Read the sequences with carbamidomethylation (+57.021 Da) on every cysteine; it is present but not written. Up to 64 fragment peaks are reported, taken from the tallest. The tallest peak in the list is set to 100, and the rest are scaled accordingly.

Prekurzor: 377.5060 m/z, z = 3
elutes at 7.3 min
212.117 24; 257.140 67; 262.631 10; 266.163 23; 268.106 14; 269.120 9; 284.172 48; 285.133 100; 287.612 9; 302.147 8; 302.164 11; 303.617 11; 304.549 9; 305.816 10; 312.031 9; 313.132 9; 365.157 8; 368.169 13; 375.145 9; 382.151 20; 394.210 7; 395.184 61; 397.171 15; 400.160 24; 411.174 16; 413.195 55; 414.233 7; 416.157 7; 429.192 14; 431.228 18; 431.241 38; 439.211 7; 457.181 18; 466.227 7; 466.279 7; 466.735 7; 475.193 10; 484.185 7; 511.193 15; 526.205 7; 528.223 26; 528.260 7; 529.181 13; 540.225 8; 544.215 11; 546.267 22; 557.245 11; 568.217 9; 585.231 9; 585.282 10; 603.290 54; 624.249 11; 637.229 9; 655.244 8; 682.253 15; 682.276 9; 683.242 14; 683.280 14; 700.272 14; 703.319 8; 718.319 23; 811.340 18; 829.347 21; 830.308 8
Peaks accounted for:
257.140  a2
266.163  y2-H2O
284.172  y2
285.133  b2
302.147  y5++
395.184  b3-H2O
400.160  int. DFH
413.195  b3
431.241  y3
457.181  int. GDFH
484.185  b8-NH3++
511.193  b4-NH3
528.223  b4
528.260  y4-H2O
546.267  y4
557.245  a5
568.217  b5-NH3
585.231  b5
585.282  y5-H2O
603.290  y5
682.253  b6-H2O
683.242  b6-NH3
700.272  b6
718.319  y6
829.347  y7-NH3
830.308  b7-NH3
Suggested sequence: HFQDGDFHK, 0.99
PTMs: none | Molecular formula: C51H67N15O15 | Theoretical neutral mass: 1129.4941 Da | Error: +1.8 ppm | Intensity explained: 63% | Cleavages seen: 6 of 8 | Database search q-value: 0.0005 | Precursor neutral mass: 1129.496 Da | Stretches of unproven order: H1-F2, H8-K9

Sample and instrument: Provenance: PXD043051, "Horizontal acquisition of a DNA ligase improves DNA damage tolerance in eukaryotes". Species sampled: Adineta vaga. Sample details: material: whole animal soluble protein extract. Protease: trypsin. The measurements were made on timsTOF Pro.